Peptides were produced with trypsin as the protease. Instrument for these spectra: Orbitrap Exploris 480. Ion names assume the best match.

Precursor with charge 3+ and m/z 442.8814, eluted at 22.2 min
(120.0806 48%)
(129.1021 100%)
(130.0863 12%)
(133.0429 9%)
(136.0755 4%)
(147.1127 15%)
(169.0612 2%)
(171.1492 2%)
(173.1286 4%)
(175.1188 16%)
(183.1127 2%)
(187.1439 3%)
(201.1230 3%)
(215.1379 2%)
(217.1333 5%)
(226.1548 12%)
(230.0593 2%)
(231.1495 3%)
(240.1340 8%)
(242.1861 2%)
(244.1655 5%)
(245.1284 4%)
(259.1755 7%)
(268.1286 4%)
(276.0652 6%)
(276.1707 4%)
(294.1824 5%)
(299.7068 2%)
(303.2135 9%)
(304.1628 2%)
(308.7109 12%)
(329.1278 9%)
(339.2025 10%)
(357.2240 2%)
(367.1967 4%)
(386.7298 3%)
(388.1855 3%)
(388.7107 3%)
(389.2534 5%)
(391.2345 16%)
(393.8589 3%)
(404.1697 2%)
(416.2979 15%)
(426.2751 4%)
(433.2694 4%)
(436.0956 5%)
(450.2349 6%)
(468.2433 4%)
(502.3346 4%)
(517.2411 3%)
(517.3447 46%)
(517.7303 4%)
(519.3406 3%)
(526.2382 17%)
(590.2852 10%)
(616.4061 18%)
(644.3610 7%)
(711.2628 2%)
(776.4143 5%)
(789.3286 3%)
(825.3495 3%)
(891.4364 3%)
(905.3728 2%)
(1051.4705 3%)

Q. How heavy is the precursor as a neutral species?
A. Using (m/z − 1.00728) × 3, the mass is 1325.622 Da.

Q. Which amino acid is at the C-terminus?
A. The residue is lysine (K).

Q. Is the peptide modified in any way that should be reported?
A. Yes, it carries carbamidomethylation on C3 and carbamidomethylation on C5.

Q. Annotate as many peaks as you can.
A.
- 120.0806: Imm-F
- 129.1021: y1-18
- 130.0863: y1-17
- 133.0429: Imm-C(cam)
- 147.1127: y1
- 276.1707: b2
- 294.1824: y2
- 388.7107: y6(2+)
- 391.2345: y3
- 393.8589: y9(3+)
- 436.0956: internal C[Carbamidomethyl]DC[Carbamidomethyl]
- 517.7303: y8-17(2+)
- 526.2382: y8(2+)
- 590.2852: y9(2+)
- 711.2628: b5
- 776.4143: y6
- 891.4364: y7
- 1051.4705: y8

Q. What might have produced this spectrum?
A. FKC[Carbamidomethyl]DC[Carbamidomethyl]PKPFK (high, 99%)